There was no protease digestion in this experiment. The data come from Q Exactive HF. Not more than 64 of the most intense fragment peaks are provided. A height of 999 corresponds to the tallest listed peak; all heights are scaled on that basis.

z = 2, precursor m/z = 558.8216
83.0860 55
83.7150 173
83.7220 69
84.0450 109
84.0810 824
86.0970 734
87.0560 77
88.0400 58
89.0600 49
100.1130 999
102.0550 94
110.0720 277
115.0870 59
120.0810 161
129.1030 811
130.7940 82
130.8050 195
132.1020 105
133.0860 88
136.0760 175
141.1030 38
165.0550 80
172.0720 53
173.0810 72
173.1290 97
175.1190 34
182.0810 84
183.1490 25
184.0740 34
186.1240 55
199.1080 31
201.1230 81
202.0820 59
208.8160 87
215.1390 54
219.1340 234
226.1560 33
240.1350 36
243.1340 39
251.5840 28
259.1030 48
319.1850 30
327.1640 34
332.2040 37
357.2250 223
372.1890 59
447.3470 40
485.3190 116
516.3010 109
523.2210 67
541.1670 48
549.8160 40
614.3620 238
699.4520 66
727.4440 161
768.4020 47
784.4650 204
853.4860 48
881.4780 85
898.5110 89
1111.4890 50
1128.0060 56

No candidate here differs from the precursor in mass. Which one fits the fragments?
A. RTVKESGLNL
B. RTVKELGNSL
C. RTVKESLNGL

(B)
Compare the matched b and y ions: 4 for A, 8 for B and 4 for C.

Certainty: very strong, 99%
Peaks accounted for: Imm-K-NH3 84.0810, Imm-L/I 86.0970, b5 614.3620, y2 219.1340, b3 357.2250, b7 784.4650, b6 727.4440, b4 485.3190, Imm-E-H2O 84.0450, y1 132.1020, Imm-E 102.0550, b8 898.5110, b8-NH3 881.4780, y2-H2O 201.1230, Imm-N 87.0560, a6 699.4520, y4-H2O 372.1890, int GNS 259.1030, precursor-H2O²⁺ 549.8160